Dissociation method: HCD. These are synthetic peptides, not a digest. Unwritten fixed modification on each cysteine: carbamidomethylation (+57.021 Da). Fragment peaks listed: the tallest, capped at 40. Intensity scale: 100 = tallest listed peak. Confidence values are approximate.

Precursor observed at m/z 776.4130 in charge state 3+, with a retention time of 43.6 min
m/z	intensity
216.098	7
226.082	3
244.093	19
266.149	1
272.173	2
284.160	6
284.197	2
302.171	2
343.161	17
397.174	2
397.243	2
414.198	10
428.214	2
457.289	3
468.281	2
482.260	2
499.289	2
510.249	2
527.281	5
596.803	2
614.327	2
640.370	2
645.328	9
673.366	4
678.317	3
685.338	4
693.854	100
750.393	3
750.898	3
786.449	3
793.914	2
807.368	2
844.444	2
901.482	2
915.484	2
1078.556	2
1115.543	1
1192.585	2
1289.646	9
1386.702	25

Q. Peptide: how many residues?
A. A total of 21 residues.

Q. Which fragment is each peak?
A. y2 (272.173), y4 (457.289), y6 (673.366), y7 (786.449), y8 (915.484), y9 (1078.556), y10 (1192.585), y10++ (596.803), y11 (1289.646), y11++ (645.328), y12 (1386.702), y12++ (693.854), y13++ (750.393), y14++ (793.914), y15++ (844.444), b2 (244.093), b3 (343.161), b4 (414.198), b5 (527.281), b6 (640.370), y12-NH3++ (685.338), b2-H2O (226.082), b4-NH3 (397.174), b5-NH3 (510.249), a2 (216.098), a5 (499.289), internal LTS-H2O (284.160), internal VAL (284.197), internal LTS (302.171), y13++ isotope (750.898)

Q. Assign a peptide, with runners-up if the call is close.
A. {"NEVALLTSLPPNYEISEGKPR": 0.99}

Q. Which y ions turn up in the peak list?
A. y2, y4, y6, y7, y8, y9, y10, y11, y12, y13, y14 and y15.